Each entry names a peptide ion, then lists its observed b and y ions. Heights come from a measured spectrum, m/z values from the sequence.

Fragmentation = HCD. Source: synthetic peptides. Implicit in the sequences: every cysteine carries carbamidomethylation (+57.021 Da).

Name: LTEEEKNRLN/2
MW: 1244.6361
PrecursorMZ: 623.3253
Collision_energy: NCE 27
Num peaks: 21
133.061 6 y1
215.139 22 b2
246.145 2 y2
344.182 6 b3
387.217 4 y6^2
402.246 8 y3
451.738 14 y7^2
473.224 9 b4
500.757 32 b8^2
516.259 81 y8^2
557.299 42 b9^2
566.783 100 y9^2
602.267 8 b5
644.384 35 y5
730.362 3 b6
773.426 35 y6
844.405 3 b7
902.469 30 y7
1000.506 2 b8
1031.512 39 y8
1132.559 7 y9

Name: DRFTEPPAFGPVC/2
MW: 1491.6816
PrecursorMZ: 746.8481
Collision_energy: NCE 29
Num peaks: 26
179.048 66 y1
272.135 3 b2
278.117 9 y2
373.677 3 b6^2
375.170 61 y3
419.204 2 b3
422.203 3 b7^2
432.191 58 y4
457.722 5 b8^2
520.251 7 b4
531.256 5 b9^2
559.767 18 b10^2
579.260 20 y5
608.293 10 b11^2
649.294 100 b5
650.297 22 y6
657.828 3 b12^2
746.347 13 b6
747.349 14 y7
843.400 2 b7
844.402 68 y8
914.437 44 b8
973.445 1 y9
1061.505 54 b9
1118.526 61 b10
1314.648 17 b12

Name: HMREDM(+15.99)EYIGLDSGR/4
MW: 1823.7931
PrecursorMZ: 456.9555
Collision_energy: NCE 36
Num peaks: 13
175.119 80 y1
232.140 16 y2
269.107 5 b2
319.172 89 y3
335.142 27 b5^2
408.660 44 b6^2
434.199 91 y4
473.181 100 b7^2
547.283 14 y5
554.713 31 b8^2
604.305 56 y6
669.277 17 b5
945.355 25 b7

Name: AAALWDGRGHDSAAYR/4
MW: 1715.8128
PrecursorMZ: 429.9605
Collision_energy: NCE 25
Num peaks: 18
143.081 27 b2
175.119 3 y1
214.119 6 b3
363.844 8 y10^3
409.219 7 y3
410.191 3 y7^2
464.213 37 y12^3
480.257 5 y4
501.908 44 y13^3
513.282 4 b5
525.587 54 y14^3
545.263 21 y10^2
549.266 26 y15^3
567.289 10 y5
602.776 47 y11^2
682.315 6 y6
695.816 100 y12^2
752.358 8 y13^2

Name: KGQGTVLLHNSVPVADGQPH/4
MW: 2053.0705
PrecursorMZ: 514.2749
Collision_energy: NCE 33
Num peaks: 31
156.077 22 y1
186.124 1 b2
236.629 1 b5^2
253.130 100 y2
277.122 2 y5^2
312.640 2 y6^2
314.182 1 b3
342.706 1 b7^2
371.204 1 b4
379.212 1 b11^3
381.188 1 y3
410.701 11 y8^2
438.210 20 y4
444.586 1 b13^3
467.777 15 b9^2
472.251 4 b5
524.799 35 b10^2
553.237 26 y5
568.315 98 b11^2
571.320 6 b6
601.323 2 b18^3
617.849 54 b12^2
624.274 46 y6
666.375 5 b13^2
684.404 4 b7
715.909 4 b14^2
723.342 5 y7
797.488 9 b8
820.395 4 y8
934.547 3 b9
1234.690 1 b12

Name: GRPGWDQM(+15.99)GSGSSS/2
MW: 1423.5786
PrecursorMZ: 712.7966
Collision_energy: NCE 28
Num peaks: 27
106.050 3 y1
193.082 40 y2
214.130 100 b2
280.114 8 y3
337.135 5 y4
368.204 4 b4
399.188 3 b7^2
424.167 5 y5
472.706 10 b8^2
481.189 10 y6
501.217 9 b9^2
544.733 22 b10^2
554.283 30 b5
573.243 27 b11^2
616.759 39 b12^2
660.275 19 b13^2
669.310 35 b6
756.283 6 y8
797.369 26 b7
871.310 2 y9
944.404 34 b8
1001.426 19 b9
1088.458 27 b10
1145.479 27 b11
1211.463 33 y12
1232.511 19 b12
1319.543 1 b13

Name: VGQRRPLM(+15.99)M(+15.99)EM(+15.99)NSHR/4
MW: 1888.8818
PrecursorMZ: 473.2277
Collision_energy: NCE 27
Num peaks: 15
156.593 18 y2^2
175.119 35 y1
257.130 17 y4^2
312.178 75 y2
330.648 23 y5^2
367.860 17 b9^3
399.210 58 y3
410.874 43 b10^3
459.886 20 b11^3
477.769 25 b8^2
513.253 100 y4
551.286 37 b9^2
578.605 16 y13^3
615.808 77 b10^2
689.325 30 b11^2

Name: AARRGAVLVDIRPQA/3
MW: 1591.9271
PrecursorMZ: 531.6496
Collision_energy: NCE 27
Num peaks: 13
143.081 2 b2
315.166 7 y3
341.709 2 b7^2
398.251 4 b8^2
447.785 4 b9^2
505.299 100 b10^2
505.803 48 y9^2
512.305 4 b5
584.352 45 y5
639.891 4 b12^2
699.378 8 y6
798.447 5 y7
911.531 2 y8

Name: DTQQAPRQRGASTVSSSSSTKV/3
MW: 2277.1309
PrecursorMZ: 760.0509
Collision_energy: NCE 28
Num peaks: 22
118.086 1 y1
217.082 1 b2
246.181 22 y2
347.229 5 y3
434.261 3 y4
521.293 2 y5
541.279 2 b9^2
544.236 1 b5
648.824 2 b12^2
695.357 2 y7
699.348 2 b13^2
748.882 8 b14^2
782.389 2 y8
792.398 7 b15^2
835.914 8 b16^2
879.430 11 b17^2
881.457 1 y9
922.946 25 b18^2
966.462 44 b19^2
1016.986 100 b20^2
1081.033 5 b21^2
1081.550 6 b9

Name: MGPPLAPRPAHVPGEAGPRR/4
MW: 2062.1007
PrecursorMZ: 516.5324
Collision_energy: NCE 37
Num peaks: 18
175.119 39 y1
189.069 6 b2
278.669 30 y5^2
286.122 8 b3
420.228 77 y8^2
469.762 36 y9^2
499.611 22 y14^3
523.290 24 y15^3
538.291 10 y10^2
560.985 31 y16^3
593.336 100 y17^3
622.336 14 y12^2
625.687 9 y18^3
644.694 16 y19^3
742.395 6 y7
748.913 9 y14^2
839.448 34 y8
889.500 8 y17^2

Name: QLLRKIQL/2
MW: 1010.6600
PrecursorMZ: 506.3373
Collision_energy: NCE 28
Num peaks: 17
132.102 10 y1
242.150 100 b2
260.160 49 y2
355.234 7 b3
373.245 7 y3
376.761 22 b6^2
385.766 8 y6^2
440.790 88 b7^2
442.308 18 y7^2
501.340 13 y4
511.335 19 b4
639.430 48 b5
657.441 28 y5
752.514 96 b6
770.525 89 y6
880.573 6 b7
883.609 16 y7

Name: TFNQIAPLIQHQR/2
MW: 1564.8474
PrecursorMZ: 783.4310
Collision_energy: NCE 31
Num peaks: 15
175.119 8 y1
249.123 12 b2
303.178 7 y2
363.166 10 b3
440.236 7 y3
446.262 8 y7^2
491.225 17 b4
568.295 18 y4
604.309 7 b5
681.379 7 y5
891.516 96 y7
962.553 100 y8
1075.637 31 y9
1203.696 8 y10
1317.739 7 y11

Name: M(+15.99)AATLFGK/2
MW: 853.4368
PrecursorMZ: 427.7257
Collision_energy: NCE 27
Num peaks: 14
147.113 16 y1
204.134 47 y2
219.080 51 b2
283.171 2 y5^2
290.117 16 b3
318.689 2 y6^2
351.203 72 y3
391.165 5 b4
464.287 28 y4
504.249 2 b5
565.334 54 y5
636.372 100 y6
651.317 1 b6
707.409 42 y7